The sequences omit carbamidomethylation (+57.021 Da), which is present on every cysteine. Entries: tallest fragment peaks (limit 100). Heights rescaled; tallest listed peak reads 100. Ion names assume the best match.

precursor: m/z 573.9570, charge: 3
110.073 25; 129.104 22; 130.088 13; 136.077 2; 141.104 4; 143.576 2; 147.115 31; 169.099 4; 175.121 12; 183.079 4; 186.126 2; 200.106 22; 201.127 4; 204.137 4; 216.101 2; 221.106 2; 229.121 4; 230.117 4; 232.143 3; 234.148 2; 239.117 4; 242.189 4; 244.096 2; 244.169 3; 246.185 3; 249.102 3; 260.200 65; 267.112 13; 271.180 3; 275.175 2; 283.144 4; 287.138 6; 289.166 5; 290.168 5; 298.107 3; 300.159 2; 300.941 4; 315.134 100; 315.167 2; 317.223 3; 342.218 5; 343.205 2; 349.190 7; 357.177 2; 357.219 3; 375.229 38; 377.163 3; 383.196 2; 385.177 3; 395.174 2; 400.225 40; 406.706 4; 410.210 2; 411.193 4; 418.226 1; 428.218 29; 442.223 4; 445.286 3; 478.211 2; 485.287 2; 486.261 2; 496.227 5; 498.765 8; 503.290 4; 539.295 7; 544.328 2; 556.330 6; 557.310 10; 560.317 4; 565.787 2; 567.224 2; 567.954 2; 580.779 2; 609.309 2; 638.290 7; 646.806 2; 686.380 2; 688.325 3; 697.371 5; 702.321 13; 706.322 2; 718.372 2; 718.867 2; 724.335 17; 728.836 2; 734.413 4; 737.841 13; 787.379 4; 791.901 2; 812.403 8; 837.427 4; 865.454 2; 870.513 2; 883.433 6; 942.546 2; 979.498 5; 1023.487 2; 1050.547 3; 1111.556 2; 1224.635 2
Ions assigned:
m/z 147.12: y1
m/z 246.19: y2
m/z 317.22: y3
m/z 445.29: y4
m/z 560.32: y5
m/z 697.37: y6
m/z 349.19: y6²⁺
m/z 812.40: y7
m/z 406.71: y7²⁺
m/z 883.43: y8
m/z 442.22: y8²⁺
m/z 498.77: y9²⁺
m/z 1111.56: y10
m/z 1224.64: y11
m/z 791.90: y14²⁺
m/z 267.11: b2
m/z 395.17: b3
m/z 496.23: b4
m/z 609.31: b5
m/z 724.34: b6
m/z 837.43: b7
m/z 1023.49: b9
m/z 580.78: b10²⁺
m/z 638.29: b11²⁺
m/z 702.32: b12²⁺
m/z 737.84: b13²⁺
m/z 787.38: b14²⁺
m/z 129.10: y1-H2O
m/z 130.09: y1-NH3
m/z 979.50: y9-NH3
m/z 718.37: y13-H2O²⁺
m/z 718.87: y13-NH3²⁺
m/z 249.10: b2-H2O
m/z 377.16: b3-H2O
m/z 478.21: b4-H2O
m/z 706.32: b6-H2O
m/z 410.21: b7-H2O²⁺
m/z 728.84: b13-H2O²⁺
m/z 239.12: a2
m/z 567.95: precursor-H2O³⁺
m/z 300.16: DLA internal
m/z 315.13: DQA internal
m/z 343.21: QTL internal
m/z 110.07: Imm-H
ID: HEQTLDLADHDQAVK
How sure: 99%
Chemical formula: C72H114N22O27
Monoisotopic mass: 1718.8224 Da
Error: +15.6 ppm
Share of listed intensity explained: 50%
Backbone bonds with an ion: 14 of 14
From protein: Acetate kinase (ackA, A0A1D2LLN0)
Location: 52-66
Organism: Brochothrix thermosphacta
Neutral mass: 1718.849 Da
Residues whose order the peaks leave open: none

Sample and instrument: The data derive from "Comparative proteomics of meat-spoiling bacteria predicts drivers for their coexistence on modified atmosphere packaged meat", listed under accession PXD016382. Recorded for this sample: material: bacterial cells; medium: meat simulation medium; time: exponential growth phase. Peptides were generated by digestion with trypsin. Fragmentation was carried out by HCD, with Q Exactive HF-X as the instrument.